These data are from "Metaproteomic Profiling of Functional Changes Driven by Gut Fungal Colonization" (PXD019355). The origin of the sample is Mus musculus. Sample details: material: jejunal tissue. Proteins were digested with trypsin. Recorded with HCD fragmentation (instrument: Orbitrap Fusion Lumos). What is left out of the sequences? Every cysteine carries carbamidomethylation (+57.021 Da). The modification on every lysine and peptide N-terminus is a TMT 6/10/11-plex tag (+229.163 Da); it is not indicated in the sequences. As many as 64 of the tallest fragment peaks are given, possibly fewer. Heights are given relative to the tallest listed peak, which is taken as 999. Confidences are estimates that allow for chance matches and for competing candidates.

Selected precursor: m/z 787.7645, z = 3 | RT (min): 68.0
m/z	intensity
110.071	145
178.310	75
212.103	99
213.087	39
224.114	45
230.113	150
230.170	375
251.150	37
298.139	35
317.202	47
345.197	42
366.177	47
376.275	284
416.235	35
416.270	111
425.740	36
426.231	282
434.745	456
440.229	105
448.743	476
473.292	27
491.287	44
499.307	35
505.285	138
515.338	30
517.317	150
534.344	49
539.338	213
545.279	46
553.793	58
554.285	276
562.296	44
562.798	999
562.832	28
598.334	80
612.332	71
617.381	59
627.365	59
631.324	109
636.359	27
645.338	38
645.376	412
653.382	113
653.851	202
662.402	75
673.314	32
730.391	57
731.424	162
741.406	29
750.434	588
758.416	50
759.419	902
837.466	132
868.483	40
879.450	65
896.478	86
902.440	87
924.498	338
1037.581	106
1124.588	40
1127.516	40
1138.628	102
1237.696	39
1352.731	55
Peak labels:
  376.28 y1
  539.34 y2
  653.38 y3
  750.43 y4
  837.47 y5
  924.50 y6
  1037.58 y7
  1138.63 y8
  1237.70 y9
  1352.73 y10
  317.20 b1
  416.27 b2
  517.32 b3
  645.38 b4
  759.42 b5
  896.48 b6
  448.74 b6 2+
  505.29 b7 2+
  1124.59 b8
  562.80 b8 2+
  612.33 b9 2+
  636.36 y3-NH3
  499.31 b3-H2O
  627.37 b4-H2O
  741.41 b5-H2O
  879.45 b6-NH3
  440.23 b6-NH3 2+
  553.79 b8-H2O 2+
  554.29 b8-NH3 2+
  653.85 b10-H2O 2+
  617.38 a4
  731.42 a5
  868.48 a6
  212.10 internal PN
  230.11 internal TQ
  251.15 internal HL
  366.18 internal HLD
  110.07 immonium H
  230.17 whole tag
Interpretation: SVTQNHLDVTISSPNYK, high, 99%
Modifications: only the fixed ones
Formula: C98[13C]8H171N25[15N]2O33
Calculated monoisotopic mass: 2360.2742 Da
Bonds covered: 16 of 16
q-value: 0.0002
Taxon: Mus musculus
Observed mass: 2360.272 Da
Cleavage: one end was not made by the enzyme
Order not shown by the fragments: none